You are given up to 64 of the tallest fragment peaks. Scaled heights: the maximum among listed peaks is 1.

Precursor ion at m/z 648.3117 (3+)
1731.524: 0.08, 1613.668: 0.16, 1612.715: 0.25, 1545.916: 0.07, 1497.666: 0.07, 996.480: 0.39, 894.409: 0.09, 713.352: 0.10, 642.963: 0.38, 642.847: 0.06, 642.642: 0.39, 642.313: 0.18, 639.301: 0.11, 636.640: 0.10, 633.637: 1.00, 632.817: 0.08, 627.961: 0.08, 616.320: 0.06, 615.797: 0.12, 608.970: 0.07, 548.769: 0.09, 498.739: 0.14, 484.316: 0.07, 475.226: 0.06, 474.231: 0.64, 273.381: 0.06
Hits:
1) TPSRAEAPADVASEDDRR (0.90)
PTMs: none
Intensity explained: 46%
Bonds covered: 5 of 17
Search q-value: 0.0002
Protein's organism: Myxococcus xanthus
Stretches of unproven order: T1-E6, P8-D10, V11-D15
Annotation: 474.23 is y8^2+, 615.80 is y11^2+, 642.31 is b6, 713.35 is b7, 996.48 is b10, 498.74 is b10^2+, 1497.67 is b15, 1612.72 is b16, 642.64 is precursor-17^3+

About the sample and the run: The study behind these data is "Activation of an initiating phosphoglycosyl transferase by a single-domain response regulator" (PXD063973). Sampled organism(s): Myxococcus xanthus DK 1622. The sample: strain: DK1622 background; material: cells. Proteolysis was carried out with trypsin. Acquired on Orbitrap Exploris 480 with HCD.